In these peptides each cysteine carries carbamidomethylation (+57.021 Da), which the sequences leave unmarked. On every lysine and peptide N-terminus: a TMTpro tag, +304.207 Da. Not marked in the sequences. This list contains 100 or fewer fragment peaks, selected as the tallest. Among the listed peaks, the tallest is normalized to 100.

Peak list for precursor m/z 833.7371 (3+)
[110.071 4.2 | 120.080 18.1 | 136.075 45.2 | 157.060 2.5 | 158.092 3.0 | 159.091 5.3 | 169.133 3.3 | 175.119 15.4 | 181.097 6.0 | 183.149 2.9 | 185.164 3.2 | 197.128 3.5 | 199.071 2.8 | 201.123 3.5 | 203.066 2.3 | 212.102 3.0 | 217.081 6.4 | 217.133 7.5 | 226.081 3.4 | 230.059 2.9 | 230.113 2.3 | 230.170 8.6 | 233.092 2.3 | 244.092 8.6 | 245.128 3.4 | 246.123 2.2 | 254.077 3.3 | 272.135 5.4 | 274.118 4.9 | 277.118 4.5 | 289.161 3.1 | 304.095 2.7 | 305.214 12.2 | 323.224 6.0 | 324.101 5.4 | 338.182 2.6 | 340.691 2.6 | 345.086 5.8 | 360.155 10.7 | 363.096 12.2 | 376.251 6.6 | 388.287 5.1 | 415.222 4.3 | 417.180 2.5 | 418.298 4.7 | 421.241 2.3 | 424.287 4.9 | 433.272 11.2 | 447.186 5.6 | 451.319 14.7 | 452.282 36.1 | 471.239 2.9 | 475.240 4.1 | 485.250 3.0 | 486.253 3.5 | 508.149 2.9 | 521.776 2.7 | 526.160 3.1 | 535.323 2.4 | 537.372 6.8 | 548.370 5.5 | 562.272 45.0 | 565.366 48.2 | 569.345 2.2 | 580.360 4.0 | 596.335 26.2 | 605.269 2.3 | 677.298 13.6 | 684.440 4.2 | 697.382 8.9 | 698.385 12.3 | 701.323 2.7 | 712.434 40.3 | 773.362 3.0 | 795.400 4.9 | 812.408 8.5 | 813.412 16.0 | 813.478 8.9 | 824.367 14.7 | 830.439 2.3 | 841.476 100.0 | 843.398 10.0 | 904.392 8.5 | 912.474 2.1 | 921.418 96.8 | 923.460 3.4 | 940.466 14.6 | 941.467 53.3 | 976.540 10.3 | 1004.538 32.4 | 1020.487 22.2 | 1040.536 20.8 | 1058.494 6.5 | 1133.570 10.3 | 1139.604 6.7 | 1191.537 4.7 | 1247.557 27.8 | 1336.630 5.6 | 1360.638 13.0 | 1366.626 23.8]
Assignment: FIFEYCSDIVPFDSWNR
P(correct): 0.99
Other candidates: none found
PTMs: only the fixed ones
Elemental formula: C111[13C]7H164N24[15N]2O32S
Precursor error: -0.3 ppm
Cleavages seen: 14 of 16
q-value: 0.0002
Protein's organism: Mus musculus
Precursor neutral mass: 2498.189 Da
Ions assigned: 120.080 imm. F, 136.075 imm. Y, 158.092 y1-17, 159.091 imm. W, 169.133 int. VP-28, 175.119 y1, 197.128 int. VP, 203.066 int. SD, 217.133 int. PF-28, 245.128 int. PF, 246.123 int. SW-28, 272.135 y2-17, 274.118 int. SW, 277.118 int. FE, 289.161 y2, 305.214 cleaved tag, 324.101 int. YC, 345.086 int. CSD-18, 360.155 int. PFD, 363.096 int. CSD, 424.287 a1, 447.186 int. PFDS, 452.282 b1, 475.240 y3, 526.160 int. YCSD, 537.372 a2, 562.272 y4, 565.366 b2, 677.298 y5, 684.440 a3, 712.434 b3, 813.478 a4, 824.367 y6, 841.476 b4, 904.392 y7-17, 921.418 y7, 976.540 a5, 1004.538 b5, 1020.487 y8, 1133.570 y9, 1366.626 b8
Probable second peptide in the scan: AGYTDQVVIGMDVAASEFYR, 3+, precursor 832.75. Ions: 338.182 y2, 433.272 b2, 485.250 y3, 596.335 b3, 697.382 b4, 701.323 y5, 812.408 b5, 843.398 y7, 940.466 b6

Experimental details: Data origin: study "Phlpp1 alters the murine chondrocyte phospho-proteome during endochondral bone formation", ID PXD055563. Taxon: Mus musculus. The sample: material: chondrocytes; extract: total protein (unenriched); fraction: 12. The proteins were cleaved with trypsin. Instrument | Orbitrap Fusion Lumos.